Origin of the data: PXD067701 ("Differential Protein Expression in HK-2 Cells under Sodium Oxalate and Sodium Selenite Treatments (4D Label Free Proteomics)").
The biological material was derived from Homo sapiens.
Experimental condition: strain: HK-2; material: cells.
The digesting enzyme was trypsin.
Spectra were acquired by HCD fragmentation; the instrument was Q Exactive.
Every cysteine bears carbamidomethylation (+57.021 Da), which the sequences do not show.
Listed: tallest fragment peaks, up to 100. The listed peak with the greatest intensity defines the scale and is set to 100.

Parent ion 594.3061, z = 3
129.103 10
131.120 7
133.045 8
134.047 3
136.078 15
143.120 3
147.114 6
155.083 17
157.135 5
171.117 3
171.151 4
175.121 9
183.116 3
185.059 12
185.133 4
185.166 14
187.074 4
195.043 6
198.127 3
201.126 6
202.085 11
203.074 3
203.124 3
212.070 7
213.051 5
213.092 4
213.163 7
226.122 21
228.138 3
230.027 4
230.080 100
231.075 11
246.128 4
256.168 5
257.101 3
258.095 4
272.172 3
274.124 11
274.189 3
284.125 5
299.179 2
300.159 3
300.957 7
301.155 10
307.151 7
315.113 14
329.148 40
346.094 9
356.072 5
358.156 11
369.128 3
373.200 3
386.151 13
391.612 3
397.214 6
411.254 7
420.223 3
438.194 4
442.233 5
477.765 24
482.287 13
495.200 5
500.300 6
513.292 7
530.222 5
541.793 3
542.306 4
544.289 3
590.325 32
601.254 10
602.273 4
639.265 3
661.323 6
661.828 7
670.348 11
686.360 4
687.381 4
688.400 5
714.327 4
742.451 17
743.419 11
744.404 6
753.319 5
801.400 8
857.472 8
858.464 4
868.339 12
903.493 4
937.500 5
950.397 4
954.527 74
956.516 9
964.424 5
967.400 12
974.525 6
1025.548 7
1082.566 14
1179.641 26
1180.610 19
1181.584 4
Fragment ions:
m/z 230.080: b2
m/z 954.527: y8
m/z 329.148: b3
m/z 590.325: y11++
m/z 1179.641: y11
m/z 477.765: y8++
m/z 226.122: int PGA
m/z 155.083: int PG
m/z 742.451: y6
m/z 315.113: int CPG
m/z 185.166: int VI-CO
m/z 1082.566: y10
m/z 386.151: int CPGA
m/z 482.287: y4
m/z 274.124: int IC
m/z 202.085: a2
m/z 670.348: y12++
m/z 301.155: a3
m/z 175.121: y1
m/z 133.045: immonium C(cam)
m/z 857.472: y7
m/z 213.163: int VI
m/z 411.254: y3
m/z 1025.548: y9
m/z 661.828: y12-NH3++
m/z 212.070: b2-H2O
m/z 513.292: y9++
m/z 661.323: y12-H2O++
m/z 442.233: b4
m/z 284.125: int APD
m/z 213.051: b2-NH3
m/z 937.500: y8-NH3
m/z 258.095: int CP
m/z 246.128: int IC-CO
m/z 602.273: b5
m/z 274.189: y2
m/z 541.793: y10++
Assignment: DNVICPGAPDFLAHVR
Match confidence: 99%
Modified residues: only the fixed ones
Formula: C78H121N23O23S
Calculated monoisotopic mass: 1779.8726 Da
Mass error: +13.4 ppm
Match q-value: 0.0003
Source protein: Catechol O-methyltransferase (COMT, P21964)
Residues: 219-234
Organism: Homo sapiens
Measured neutral mass: 1779.896 Da